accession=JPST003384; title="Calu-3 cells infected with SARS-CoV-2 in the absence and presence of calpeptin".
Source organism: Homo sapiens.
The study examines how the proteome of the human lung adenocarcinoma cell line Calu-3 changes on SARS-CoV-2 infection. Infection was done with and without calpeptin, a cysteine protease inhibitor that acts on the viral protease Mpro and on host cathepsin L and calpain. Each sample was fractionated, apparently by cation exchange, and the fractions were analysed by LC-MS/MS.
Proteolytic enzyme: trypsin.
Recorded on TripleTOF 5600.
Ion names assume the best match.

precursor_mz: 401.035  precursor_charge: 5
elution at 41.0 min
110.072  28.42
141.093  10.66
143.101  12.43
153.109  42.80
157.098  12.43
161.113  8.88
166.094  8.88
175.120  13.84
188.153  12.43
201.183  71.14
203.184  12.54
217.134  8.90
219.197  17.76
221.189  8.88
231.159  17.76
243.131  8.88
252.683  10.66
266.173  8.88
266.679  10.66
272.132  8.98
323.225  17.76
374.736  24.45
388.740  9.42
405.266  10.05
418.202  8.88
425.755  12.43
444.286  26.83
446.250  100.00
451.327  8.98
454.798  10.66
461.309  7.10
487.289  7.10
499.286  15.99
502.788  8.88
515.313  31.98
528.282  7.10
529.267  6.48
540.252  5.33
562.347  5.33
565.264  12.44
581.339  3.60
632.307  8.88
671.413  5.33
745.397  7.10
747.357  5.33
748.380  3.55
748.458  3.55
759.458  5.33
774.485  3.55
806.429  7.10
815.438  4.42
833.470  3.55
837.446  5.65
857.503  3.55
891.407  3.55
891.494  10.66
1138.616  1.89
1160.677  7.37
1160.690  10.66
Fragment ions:
- y1 +K[iTRAQ8plex], 451.327
- y4(2+) +ENR, 425.755
- y5(2+) +F, 499.286
- b1 +[iTRAQ8plex]-R, 461.309
- b1(2+), 231.159
- b2(2+) +A, 266.679
- b4(2+) +PF, 388.740
- b5 +D, 891.494
- b5(2+), 446.250
- b6(2+) +L, 502.788
- y4-17, 833.470
- b2-17, 515.313
- b4-17, 759.458
Assignment: [iTRAQ8plex]-RAPFDLFENRK[iTRAQ8plex] (99%)
Matched intensity: 31% | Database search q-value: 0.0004 | Observed mass: 2000.139 Da | Residues whose order the peaks leave open: P3-F4, E8-R10